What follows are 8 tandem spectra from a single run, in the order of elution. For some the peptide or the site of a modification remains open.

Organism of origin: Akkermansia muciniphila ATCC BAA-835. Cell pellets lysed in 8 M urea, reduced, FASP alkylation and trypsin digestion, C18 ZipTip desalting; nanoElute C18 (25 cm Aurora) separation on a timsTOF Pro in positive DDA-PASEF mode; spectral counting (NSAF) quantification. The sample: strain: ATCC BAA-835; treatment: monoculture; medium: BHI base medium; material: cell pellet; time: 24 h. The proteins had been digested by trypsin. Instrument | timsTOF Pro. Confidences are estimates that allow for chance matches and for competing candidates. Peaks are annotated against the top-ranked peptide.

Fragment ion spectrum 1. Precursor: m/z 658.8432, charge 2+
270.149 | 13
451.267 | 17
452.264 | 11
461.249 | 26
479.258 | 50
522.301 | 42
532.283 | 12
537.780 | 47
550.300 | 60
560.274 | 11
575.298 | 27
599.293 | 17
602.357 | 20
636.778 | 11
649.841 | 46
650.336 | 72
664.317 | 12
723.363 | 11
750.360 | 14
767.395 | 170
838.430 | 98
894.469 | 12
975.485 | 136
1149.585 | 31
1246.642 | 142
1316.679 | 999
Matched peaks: 451.267 [a4]; 461.249 [b4-H2O]; 479.258 [b4]; 522.301 [a5]; 532.283 [b5-H2O]; 537.780 [y9²⁺]; 550.300 [b5]; 649.841 [parent-H2O²⁺]; 650.336 [parent-NH3²⁺]; 750.360 [y6-NH3]; 767.395 [y6]; 838.430 [y7]; 975.485 [y8]; 1316.679 [parent]
Candidate sequences:
1. ELVHAPATWHR, probability 0.90
Modifications: none
Precursor mass error: -5.1 ppm
Explained intensity: 85%
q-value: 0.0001
Protein match: von Willebrand factor type A (Amuc_1777, B2UMN9)
Residues: 44-54
Precursor neutral mass: 1315.672 Da
Stretches of unproven order: E1-L2, P6-R11

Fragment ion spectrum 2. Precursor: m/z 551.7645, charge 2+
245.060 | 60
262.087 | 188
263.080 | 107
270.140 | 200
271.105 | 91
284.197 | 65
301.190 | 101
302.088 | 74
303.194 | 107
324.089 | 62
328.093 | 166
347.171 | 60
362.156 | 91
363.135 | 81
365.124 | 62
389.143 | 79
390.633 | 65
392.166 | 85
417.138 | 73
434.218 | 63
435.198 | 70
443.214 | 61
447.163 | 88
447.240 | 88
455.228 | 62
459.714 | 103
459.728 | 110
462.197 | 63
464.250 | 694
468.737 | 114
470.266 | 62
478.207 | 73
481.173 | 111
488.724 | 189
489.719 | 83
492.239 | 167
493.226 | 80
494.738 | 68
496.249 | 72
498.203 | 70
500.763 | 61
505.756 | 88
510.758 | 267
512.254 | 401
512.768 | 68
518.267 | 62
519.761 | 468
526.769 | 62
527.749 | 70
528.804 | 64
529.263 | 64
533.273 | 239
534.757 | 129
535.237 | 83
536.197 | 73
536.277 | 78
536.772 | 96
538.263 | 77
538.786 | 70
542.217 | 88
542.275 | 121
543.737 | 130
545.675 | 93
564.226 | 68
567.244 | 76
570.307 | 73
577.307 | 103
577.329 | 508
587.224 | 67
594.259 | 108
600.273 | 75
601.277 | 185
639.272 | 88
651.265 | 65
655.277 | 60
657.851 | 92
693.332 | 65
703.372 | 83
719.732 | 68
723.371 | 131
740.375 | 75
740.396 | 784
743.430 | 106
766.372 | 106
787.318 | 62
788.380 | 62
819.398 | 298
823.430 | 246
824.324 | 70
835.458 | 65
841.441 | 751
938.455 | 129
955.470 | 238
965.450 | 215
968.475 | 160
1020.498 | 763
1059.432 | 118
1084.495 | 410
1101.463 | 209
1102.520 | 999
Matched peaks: 245.060 [b2-NH3]; 262.087 [b2]; 301.190 [y3]; 363.135 [b3]; 462.197 [b4-CH4SO]; 464.250 [y4]; 577.329 [y5]; 639.272 [b5]; 723.371 [y6-NH3]; 740.396 [y6]; 823.430 [y7-H2O]; 841.441 [y7]; 938.455 [y8-NH3]; 955.470 [y8]; 1102.520 [parent]
Candidate sequences:
1. M[Oxidation]NTYIYGPK, probability 0.99
Modifications: oxidation on M1
Precursor mass error: -1.8 ppm
Explained intensity: 34%
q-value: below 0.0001
Protein match: Hyalurononglucosaminidase (Amuc_0052, B2ULA9)
Residues: 156-164
Precursor neutral mass: 1101.514 Da
Stretches of unproven order: G7-K9

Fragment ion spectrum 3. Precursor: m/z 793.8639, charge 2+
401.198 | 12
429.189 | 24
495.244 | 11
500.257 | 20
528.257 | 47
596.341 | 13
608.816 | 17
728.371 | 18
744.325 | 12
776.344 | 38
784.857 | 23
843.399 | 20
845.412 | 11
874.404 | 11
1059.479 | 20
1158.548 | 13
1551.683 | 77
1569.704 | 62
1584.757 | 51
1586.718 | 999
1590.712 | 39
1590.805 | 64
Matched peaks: 429.189 [b4]; 528.257 [b5]; 728.371 [y6]; 744.325 [b7]; 784.857 [parent-H2O²⁺]; 843.399 [y7]; 1059.479 [y9]; 1158.548 [y10]; 1586.718 [parent]
Candidate sequences:
1. GHAYVSEDGSVYFR, probability 0.90
Modifications: none
Precursor mass error: -1.8 ppm
Explained intensity: 73%
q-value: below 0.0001
Protein match: Cysteine--tRNA ligase (cysS, B2UQX2)
Residues: 132-145
Precursor neutral mass: 1585.713 Da
Stretches of unproven order: G1-Y4, S6-E7, G9-R14

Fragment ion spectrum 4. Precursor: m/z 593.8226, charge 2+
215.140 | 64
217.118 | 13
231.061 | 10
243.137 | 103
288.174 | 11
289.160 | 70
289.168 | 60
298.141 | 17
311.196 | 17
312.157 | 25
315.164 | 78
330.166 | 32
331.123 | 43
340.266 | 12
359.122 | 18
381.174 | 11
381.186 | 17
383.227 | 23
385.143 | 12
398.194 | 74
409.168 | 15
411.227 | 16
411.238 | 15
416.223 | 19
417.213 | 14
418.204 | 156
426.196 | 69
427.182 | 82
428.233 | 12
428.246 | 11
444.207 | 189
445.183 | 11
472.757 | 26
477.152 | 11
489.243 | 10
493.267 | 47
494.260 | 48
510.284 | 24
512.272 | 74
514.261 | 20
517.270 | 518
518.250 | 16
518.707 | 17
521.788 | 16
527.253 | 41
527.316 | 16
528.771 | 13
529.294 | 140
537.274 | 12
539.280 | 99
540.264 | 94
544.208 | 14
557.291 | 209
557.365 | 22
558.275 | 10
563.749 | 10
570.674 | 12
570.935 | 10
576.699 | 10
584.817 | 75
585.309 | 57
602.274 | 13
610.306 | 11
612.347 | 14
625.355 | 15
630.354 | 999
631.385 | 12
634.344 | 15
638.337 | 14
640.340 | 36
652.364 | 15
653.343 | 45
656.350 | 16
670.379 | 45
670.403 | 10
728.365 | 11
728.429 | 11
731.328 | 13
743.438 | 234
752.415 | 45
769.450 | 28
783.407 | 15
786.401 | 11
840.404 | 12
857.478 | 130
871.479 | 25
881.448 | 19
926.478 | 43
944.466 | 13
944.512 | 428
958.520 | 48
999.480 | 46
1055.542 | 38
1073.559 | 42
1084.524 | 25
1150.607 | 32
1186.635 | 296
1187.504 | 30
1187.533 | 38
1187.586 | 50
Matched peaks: 215.140 [a2]; 243.137 [b2]; 289.160 [y3]; 312.157 [b3-H2O]; 315.164 [internal SNI]; 330.166 [b3]; 331.123 [internal ESN]; 418.204 [y4]; 426.196 [b4-H2O]; 427.182 [b4-NH3]; 428.246 [internal SNII]; 444.207 [b4]; 472.757 [y9²⁺]; 517.270 [y5]; 528.771 [y10-NH3²⁺]; 529.294 [a5]; 537.274 [y10²⁺]; 539.280 [b5-H2O]; 540.264 [b5-NH3]; 557.291 [b5]; 584.817 [parent-H2O²⁺]; 585.309 [parent-NH3²⁺]; 612.347 [y6-H2O]; 630.354 [y6]; 652.364 [b6-H2O]; 653.343 [b6-NH3]; 670.379 [b6]; 743.438 [y7]; 752.415 [b7-NH3]; 769.450 [b7]; 857.478 [y8]; 881.448 [b8-NH3]; 944.512 [y9]; 1055.542 [y10-H2O]; 1073.559 [y10]; 1186.635 [parent]
Candidate sequences:
1. LESNIIVEGGR, probability 0.99
Modifications: none
Precursor mass error: -4.0 ppm
Explained intensity: 77%
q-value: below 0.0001
Protein match: Outer membrane autotransporter barrel domain protein (Amuc_1620, B2ULZ6)
Residues: 514-524
Precursor neutral mass: 1185.631 Da
Stretches of unproven order: G9-R11

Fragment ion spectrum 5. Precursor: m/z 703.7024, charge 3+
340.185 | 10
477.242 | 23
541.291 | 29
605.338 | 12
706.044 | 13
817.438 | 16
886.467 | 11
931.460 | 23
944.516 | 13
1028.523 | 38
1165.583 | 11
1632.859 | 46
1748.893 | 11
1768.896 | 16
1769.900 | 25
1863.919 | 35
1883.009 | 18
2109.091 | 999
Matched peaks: 340.185 [b3]; 477.242 [b4]; 541.291 [b10²⁺]; 605.338 [internal PTAVVH]; 817.438 [b16²⁺]; 931.460 [y9]; 944.516 [b9]; 1028.523 [y10]; 1165.583 [y11]; 1632.859 [y16]; 1748.893 [b17]; 1769.900 [y17]; 1863.919 [b18]; 1883.009 [y18]; 2109.091 [parent]
Candidate sequences:
1. PEIHPTAVVHPAAEIADDVK, probability 0.90
Modifications: none
Precursor mass error: -2.3 ppm
Explained intensity: 97%
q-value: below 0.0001
Protein match: Acyl-[acyl-carrier-protein]--UDP-N-acetylglucosamine O-acyltransferase (lpxA, B2ULY0)
Residues: 2-21
Precursor neutral mass: 2108.085 Da
Stretches of unproven order: P1-E2, P5-V9, A12-A16, V19-K20

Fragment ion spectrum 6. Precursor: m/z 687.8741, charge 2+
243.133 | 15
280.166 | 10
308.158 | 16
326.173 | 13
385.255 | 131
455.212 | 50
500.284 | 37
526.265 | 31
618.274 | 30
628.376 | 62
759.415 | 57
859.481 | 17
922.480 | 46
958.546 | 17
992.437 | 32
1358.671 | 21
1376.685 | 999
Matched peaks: 859.481 [y8]; 958.546 [y9]
Candidate sequences:
1. TDTVVAEQIASLK, probability 0.60
Precursor neutral mass: 1373.734 Da

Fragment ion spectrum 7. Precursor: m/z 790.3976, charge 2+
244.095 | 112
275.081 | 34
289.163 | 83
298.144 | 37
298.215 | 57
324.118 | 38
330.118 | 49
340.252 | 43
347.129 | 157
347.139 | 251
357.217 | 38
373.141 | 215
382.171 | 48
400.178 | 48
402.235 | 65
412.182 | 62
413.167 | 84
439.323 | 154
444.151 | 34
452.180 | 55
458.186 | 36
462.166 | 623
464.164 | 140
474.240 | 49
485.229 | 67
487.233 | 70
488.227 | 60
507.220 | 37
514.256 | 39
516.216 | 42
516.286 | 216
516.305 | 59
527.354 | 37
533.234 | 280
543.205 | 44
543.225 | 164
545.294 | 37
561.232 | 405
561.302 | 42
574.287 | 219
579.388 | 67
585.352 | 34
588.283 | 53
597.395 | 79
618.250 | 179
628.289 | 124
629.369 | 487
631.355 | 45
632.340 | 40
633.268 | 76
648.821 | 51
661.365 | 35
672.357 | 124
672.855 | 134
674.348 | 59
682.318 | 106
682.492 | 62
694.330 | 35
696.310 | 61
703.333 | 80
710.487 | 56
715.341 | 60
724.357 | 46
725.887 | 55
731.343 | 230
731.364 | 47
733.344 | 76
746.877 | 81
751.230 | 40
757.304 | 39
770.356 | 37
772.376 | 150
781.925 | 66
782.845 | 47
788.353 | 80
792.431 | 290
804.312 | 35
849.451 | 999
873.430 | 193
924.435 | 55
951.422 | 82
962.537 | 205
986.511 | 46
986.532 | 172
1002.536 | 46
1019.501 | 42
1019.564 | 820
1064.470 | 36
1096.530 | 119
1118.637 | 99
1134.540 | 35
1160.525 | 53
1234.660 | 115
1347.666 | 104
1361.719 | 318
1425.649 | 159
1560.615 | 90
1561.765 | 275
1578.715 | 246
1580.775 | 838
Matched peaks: 289.163 [y2]; 330.118 [b3-NH3]; 347.139 [b3]; 444.151 [b4-H2O]; 462.166 [b4]; 516.286 [y4]; 533.234 [a5]; 543.225 [b5-H2O]; 561.232 [b5]; 618.250 [b6]; 629.369 [y5]; 672.357 [y12-H2O²⁺]; 672.855 [y12-NH3²⁺]; 731.343 [b7]; 746.877 [y13²⁺]; 770.356 [b8-H2O]; 788.353 [b8]; 792.431 [y6]; 849.451 [y7]; 951.422 [b9]; 962.537 [y8]; 1002.536 [y9-NH3]; 1019.564 [y9]; 1118.637 [y10]; 1160.525 [b11-H2O]; 1361.719 [y12]
Candidate sequences:
1. SMQDVGLGYLNLNR, probability 0.99
Modifications: none
Precursor mass error: -1.1 ppm
Explained intensity: 50%
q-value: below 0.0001
Protein match: UvrABC system protein A (Amuc_1452, B2UL01)
Residues: 699-712
Precursor neutral mass: 1578.781 Da
Stretches of unproven order: N11-L12, N13-R14

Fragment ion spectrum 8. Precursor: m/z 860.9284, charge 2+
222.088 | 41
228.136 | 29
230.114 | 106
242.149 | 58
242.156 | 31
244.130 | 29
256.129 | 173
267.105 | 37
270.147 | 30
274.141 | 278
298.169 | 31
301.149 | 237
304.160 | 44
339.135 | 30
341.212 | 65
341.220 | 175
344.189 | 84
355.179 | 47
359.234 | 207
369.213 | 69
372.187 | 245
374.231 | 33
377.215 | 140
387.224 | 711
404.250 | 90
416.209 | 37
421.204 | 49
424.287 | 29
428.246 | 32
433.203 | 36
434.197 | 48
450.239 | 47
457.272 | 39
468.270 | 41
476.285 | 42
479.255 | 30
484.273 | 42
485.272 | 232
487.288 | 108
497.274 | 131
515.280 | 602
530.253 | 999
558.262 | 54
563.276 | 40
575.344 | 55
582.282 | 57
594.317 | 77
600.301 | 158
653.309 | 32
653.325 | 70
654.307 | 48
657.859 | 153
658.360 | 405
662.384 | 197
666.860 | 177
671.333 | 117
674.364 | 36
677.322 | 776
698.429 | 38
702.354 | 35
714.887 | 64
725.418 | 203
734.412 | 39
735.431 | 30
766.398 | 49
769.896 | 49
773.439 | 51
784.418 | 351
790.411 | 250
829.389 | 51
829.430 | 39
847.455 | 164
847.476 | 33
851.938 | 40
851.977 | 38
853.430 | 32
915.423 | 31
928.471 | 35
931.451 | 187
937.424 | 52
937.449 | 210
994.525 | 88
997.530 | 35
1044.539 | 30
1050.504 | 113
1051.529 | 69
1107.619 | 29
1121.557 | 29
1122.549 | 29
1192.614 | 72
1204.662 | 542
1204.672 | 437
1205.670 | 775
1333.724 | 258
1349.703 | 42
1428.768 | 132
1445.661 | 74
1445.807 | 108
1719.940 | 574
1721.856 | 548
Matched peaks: 230.114 [b2]; 301.149 [b3]; 304.160 [y2]; 372.187 [b4]; 433.203 [y3]; 485.272 [b5]; 530.253 [y4]; 582.282 [b6-H2O]; 600.301 [b6]; 653.325 [b7-H2O]; 654.307 [b7-NH3]; 671.333 [b7]; 677.322 [y5]; 702.354 [y12-NH3²⁺]; 766.398 [b8-H2O]; 784.418 [b8]; 790.411 [y6]; 851.938 [parent-H2O²⁺]; 931.451 [b9]; 937.449 [y7]; 1044.539 [b10]; 1121.557 [y9]
Candidate sequences:
1. TQAALDALM[Oxidation]IFPEER, probability 0.99
Modifications: oxidation on M9
Precursor mass error: -4.6 ppm
Explained intensity: 31%
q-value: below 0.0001
Protein match: Polyprenyl synthetase (Amuc_1264, B2URK4)
Residues: 267-281
Precursor neutral mass: 1719.842 Da
Stretches of unproven order: T1-Q2, E14-R15
Another precursor seems to contribute: SSVLQPLFNASVVTTR/2 at m/z 859.97, with 274.141 [b3]; 377.215 [y3]; 387.224 [b4]; 476.285 [y4]; 515.280 [b5]; 662.384 [y6]; 725.418 [b7]; 994.525 [y9]; 1107.619 [y10]; 1204.662 [y11]; 1445.807 [y13]